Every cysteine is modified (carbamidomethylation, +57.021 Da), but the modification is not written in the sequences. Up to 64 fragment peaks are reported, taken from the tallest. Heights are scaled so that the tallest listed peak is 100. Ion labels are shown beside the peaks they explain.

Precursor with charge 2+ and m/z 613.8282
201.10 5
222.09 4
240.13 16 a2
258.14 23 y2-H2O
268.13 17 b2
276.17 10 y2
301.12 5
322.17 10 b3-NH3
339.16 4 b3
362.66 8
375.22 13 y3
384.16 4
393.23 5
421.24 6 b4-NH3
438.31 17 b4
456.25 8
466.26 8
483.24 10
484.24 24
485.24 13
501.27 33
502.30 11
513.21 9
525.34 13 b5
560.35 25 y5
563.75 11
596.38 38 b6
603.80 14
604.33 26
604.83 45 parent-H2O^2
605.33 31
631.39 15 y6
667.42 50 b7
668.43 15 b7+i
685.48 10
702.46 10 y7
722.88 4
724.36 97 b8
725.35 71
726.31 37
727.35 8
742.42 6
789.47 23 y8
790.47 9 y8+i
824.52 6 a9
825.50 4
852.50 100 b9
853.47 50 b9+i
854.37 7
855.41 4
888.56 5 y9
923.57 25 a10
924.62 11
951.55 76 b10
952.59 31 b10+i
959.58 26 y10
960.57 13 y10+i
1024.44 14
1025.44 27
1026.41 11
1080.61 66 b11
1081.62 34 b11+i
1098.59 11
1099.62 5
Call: (pyro)-QRAVSAAGQVEK [confident]
Molecular formula: C51H87N17O18
Mass error: +0.3 ppm
Intensity explained: 66%
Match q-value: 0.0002
From protein: Large ribosomal subunit protein bL31 (rpmE, A0A1E7YKE8)
Species: Acidithiobacillus caldus
Precursor neutral mass: 1225.642 Da
Order taken from the database: Q1-R2

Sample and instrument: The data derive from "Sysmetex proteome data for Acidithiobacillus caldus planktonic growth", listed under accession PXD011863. The sample originates from Acidithiobacillus caldus. Experimental condition: material: planktonic cells. Proteins were proteolysed with trypsin. Tandem mass spectra were obtained on LTQ Orbitrap Elite. Expect fragment mass errors of up to 0.5 m/z.